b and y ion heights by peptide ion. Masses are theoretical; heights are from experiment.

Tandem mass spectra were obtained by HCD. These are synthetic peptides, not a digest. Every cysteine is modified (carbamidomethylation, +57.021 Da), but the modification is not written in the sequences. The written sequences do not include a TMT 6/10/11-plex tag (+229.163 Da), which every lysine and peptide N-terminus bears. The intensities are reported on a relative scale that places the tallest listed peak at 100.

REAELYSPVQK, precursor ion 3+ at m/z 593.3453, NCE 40
193.639 2 b1^2
252.671 1 y2^2
258.161 5 b2^2
293.679 6 b3^2
302.205 2 y3^2
350.731 10 y4^2
358.200 74 b4^2
376.276 53 y1
386.271 7 b1
394.247 2 y5^2
414.742 32 b5^2
496.274 28 b6^2
504.334 100 y2
515.314 4 b2
539.790 20 b7^2
586.351 4 b3
588.317 9 b8^2
603.403 45 y3
637.851 2 b9^2
700.456 52 y4
715.394 43 b4
787.488 18 y5
828.478 31 b5
950.551 3 y6
991.541 12 b6
1063.635 1 y7
1078.573 12 b7
1274.694 1 b9

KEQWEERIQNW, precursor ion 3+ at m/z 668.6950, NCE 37
205.097 16 y1
294.218 16 b1^2
319.140 9 y2
358.739 61 b2^2
422.768 50 b3^2
515.808 43 b4^2
580.329 100 b5^2
587.428 14 b1
644.851 61 b6^2
716.384 24 y5
779.443 10 b8^2
843.472 16 b9^2
845.426 52 y6
900.494 28 b10^2
974.469 45 y7
1160.548 45 y8
1288.607 30 y9
1417.650 35 y10

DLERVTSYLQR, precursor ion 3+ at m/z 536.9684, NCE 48
175.119 100 y1
303.178 12 y2
345.197 96 b1
372.216 19 b4^2
416.262 18 y3
458.281 58 b2
472.274 6 b6^2
511.791 6 y8^2
515.790 22 b7^2
579.325 15 y4
587.324 42 b3
597.322 8 b8^2
632.854 10 y10^2
666.357 25 y5
767.405 28 y6
866.473 14 y7

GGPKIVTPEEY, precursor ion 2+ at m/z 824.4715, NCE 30
182.081 4 y1
287.192 4 b1
311.124 3 y2
344.213 4 b2
440.166 1 y3
456.308 25 b5^2
505.842 57 b6^2
537.219 30 y4
556.366 100 b7^2
604.892 1 b8^2
638.267 8 y5
669.413 36 b9^2
733.935 46 b10^2
798.524 4 b4
911.608 7 b5
1010.676 11 b6
1111.724 15 b7

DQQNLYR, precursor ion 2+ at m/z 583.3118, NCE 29
175.119 100 y1
338.182 7 y2
345.197 78 b1
451.266 5 y3
473.256 16 b2
565.309 11 y4
601.314 23 b3
693.368 8 y5
715.357 48 b4
821.426 50 y6
828.441 55 b5
991.505 35 b6

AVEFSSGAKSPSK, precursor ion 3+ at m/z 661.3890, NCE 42
280.684 2 y3^2
301.207 97 b1
376.276 35 y1
400.276 53 b2
463.308 14 y2
502.829 10 y5^2
529.318 77 b3
538.347 7 y6^2
560.361 100 y3
566.858 11 y7^2
610.374 10 y8^2
647.393 62 y4
653.890 14 y9^2
668.387 23 b9^2
676.387 29 b4
711.903 13 b10^2
727.424 16 y10^2
763.419 24 b5
791.946 15 y11^2
803.946 4 b12^2
841.480 14 y12^2
907.472 20 b7
978.509 18 b8
1004.650 6 y5
1075.688 2 y6
1132.709 7 y7
1219.741 6 y8
1306.773 7 y9
1335.767 2 b9
1453.842 3 y10

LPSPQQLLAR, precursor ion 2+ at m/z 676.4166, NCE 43
175.119 38 y1
246.156 6 y2
343.254 66 b1
359.240 6 y3
413.251 5 y7^2
440.307 4 b2
456.767 1 y8^2
472.324 6 y4
527.339 34 b3
600.383 7 y5
728.441 4 y6
752.450 12 b5
825.494 17 y7
880.509 14 b6
912.526 8 y8
993.593 6 b7
1009.579 100 y9

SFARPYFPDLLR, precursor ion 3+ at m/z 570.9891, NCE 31
175.119 33 y1
307.187 25 y5^2
346.208 17 b4^2
380.721 8 y6^2
394.734 17 b5^2
401.287 58 y3
476.266 42 b6^2
510.779 8 y8^2
516.314 8 y4
549.800 50 b7^2
613.367 83 y5
655.840 100 b9^2
691.409 17 b4
712.382 25 b10^2
760.435 25 y6
768.924 8 b11^2
923.499 17 y7
951.525 17 b6
1020.551 17 y8
1098.593 8 b7

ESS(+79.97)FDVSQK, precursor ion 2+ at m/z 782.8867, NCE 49
359.213 100 b1
376.276 52 y1
446.245 28 b2
504.334 14 y2
591.366 20 y3
690.435 10 y4
805.462 3 y5

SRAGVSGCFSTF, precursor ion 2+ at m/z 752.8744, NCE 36
166.086 41 y1
267.134 40 y2
422.746 10 b7^2
473.303 12 b2
502.761 100 b8^2
576.295 53 b9^2
601.362 7 b4
619.811 81 b10^2
670.335 39 b11^2
700.430 8 b5
787.462 10 b6
844.484 16 b7
1004.514 36 b8
1151.583 17 b9
1238.615 14 b10

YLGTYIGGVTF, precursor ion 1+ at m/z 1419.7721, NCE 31
267.134 2 y2
393.234 34 b1
506.318 29 b2
563.339 19 b3
664.387 58 b4
827.450 100 b5
940.534 66 b6
997.556 35 b7
1054.577 59 b8
1153.646 41 b9
1254.693 16 b10